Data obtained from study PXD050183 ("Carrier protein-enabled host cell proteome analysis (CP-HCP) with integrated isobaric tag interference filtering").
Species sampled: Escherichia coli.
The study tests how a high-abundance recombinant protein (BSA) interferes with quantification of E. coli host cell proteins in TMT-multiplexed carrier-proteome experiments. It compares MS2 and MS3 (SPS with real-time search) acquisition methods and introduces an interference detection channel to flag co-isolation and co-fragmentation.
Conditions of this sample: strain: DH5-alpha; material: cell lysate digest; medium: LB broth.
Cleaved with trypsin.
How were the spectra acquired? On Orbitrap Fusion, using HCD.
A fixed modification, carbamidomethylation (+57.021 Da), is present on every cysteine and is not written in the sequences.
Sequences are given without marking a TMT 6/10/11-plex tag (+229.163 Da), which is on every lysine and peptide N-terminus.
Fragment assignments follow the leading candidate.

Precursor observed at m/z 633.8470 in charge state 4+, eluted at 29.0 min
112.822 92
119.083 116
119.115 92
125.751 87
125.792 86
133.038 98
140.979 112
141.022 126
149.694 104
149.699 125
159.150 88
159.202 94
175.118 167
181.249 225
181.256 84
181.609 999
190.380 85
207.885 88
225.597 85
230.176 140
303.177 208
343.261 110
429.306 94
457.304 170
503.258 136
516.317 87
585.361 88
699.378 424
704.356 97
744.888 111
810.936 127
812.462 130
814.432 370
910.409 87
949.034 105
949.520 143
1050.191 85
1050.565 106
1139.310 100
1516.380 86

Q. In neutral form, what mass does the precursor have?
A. 2531.359 Da, found by subtracting 1.00728 from the m/z and multiplying the difference by 4.

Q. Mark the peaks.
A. 175.118 y1 +R, 303.177 y2 +Q, 503.258 y4 +AE, 699.378 y6 +PV, 812.462 y7 +L, 949.520 y8 +H, 1050.565 y9 +T, 704.356 y12++ +YGH, 457.304 b2 +LN, 585.361 b3 +Q, 814.432 b5 +ND, 744.888 y13-H2O++, 429.306 a2

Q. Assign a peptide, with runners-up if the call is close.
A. LNQNDVLVYGHTHLPVAEQR
Estimated confidence: near certain

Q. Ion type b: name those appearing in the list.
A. b2, b3 and b5.

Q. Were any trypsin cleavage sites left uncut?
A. No missed cleavages.

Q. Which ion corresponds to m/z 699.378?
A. m/z 699.378 is assigned as y6, that is, the last 6 residues (PVAEQR), charge 1+.

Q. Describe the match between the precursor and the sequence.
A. The calculated m/z comes out at 633.8435, for an error of +5.6 ppm.